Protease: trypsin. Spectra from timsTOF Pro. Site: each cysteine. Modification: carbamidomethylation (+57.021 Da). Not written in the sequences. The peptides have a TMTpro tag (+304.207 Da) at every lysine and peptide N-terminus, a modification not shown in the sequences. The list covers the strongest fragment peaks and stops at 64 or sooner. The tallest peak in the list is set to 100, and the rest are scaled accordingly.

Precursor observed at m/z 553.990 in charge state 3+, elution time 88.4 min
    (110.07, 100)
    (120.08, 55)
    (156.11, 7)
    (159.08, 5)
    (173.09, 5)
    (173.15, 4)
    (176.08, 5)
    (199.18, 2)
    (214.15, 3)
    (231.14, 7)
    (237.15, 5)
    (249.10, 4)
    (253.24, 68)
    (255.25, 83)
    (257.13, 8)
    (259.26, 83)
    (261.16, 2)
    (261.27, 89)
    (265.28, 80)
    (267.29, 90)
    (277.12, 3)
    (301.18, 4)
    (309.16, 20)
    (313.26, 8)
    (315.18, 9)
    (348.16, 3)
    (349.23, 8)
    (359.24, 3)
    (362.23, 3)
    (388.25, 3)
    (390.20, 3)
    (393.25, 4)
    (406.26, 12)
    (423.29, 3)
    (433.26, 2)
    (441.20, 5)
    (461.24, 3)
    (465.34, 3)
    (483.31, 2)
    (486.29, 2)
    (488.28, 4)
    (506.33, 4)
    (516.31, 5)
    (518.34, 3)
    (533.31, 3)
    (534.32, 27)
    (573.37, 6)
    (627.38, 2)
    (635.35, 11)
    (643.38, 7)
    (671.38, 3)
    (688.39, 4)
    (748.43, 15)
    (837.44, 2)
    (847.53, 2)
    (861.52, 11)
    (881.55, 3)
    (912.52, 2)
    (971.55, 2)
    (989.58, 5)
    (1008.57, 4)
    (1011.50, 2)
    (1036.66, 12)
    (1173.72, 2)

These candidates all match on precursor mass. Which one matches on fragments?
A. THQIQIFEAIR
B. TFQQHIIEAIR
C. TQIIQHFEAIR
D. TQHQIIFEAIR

D, TQHQIIFEAIR.

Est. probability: 99%
Explained peaks:
immonium H	110.07
immonium F	120.08
FEA internal	348.16
y(3)	359.24
IFE internal	390.20
b(1)	406.26
IFEA internal	461.24
y(8)-18^2	486.29
y(4)	488.28
a(2)	506.33
b(2)-18	516.31
b(2)	534.32
y(5)	635.35
a(3)	643.38
b(3)	671.38
y(6)	748.43
y(7)	861.52
b(5)	912.52
y(8)	989.58
b(6)-17	1008.57